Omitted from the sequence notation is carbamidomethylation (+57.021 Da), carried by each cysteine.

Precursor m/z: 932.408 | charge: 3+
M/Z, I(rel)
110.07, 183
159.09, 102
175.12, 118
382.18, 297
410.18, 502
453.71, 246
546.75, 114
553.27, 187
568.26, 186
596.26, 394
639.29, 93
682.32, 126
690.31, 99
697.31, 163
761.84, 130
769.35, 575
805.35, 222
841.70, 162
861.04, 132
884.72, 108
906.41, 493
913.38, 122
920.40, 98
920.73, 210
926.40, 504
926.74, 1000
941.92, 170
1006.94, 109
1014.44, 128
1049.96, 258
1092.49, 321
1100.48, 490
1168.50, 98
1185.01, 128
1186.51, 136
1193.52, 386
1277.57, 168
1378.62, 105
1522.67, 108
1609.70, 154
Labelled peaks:
- y1, 175.12
- y5, 553.27
- y6, 682.32
- y7, 769.35
- y8, 906.41
- y8++, 453.71
- y9, 1092.49
- y9++, 546.75
- y11, 1277.57
- y11++, 639.29
- y12, 1378.62
- y14, 1522.67
- y14++, 761.84
- y15, 1609.70
- y15++, 805.35
- y18++, 941.92
- y20++, 1049.96
- y21++, 1100.48
- y22++, 1193.52
- b5, 410.18
- b6, 596.26
- b7, 697.31
- b9, 913.38
- b12, 1186.51
- b12-H2O, 1168.50
- a5, 382.18
- a6, 568.26
- parent-H2O+++, 926.40
- parent-NH3+++, 926.74
- imm. H, 110.07
- imm. W, 159.09
Matches: {"GSAGHWTSESSVSGSTGQWHSESGSFR": "99%"}
Share of listed intensity explained: 87%
Species: Homo sapiens
Neutral mass: 2794.202 Da
Order taken from the database: G1-H5, S8-E9, S10-V12, G14-S15, G17-Q18, S23-F26

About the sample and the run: Species of origin: Homo sapiens. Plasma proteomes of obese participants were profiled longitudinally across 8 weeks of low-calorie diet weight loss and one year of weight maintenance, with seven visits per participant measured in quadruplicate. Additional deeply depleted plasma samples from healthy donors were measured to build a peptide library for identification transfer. Conditions of this sample: material: blood plasma; clinical group: obesity; extract: undepleted plasma digest. The digesting enzyme was trypsin. Peptide fragmentation: HCD.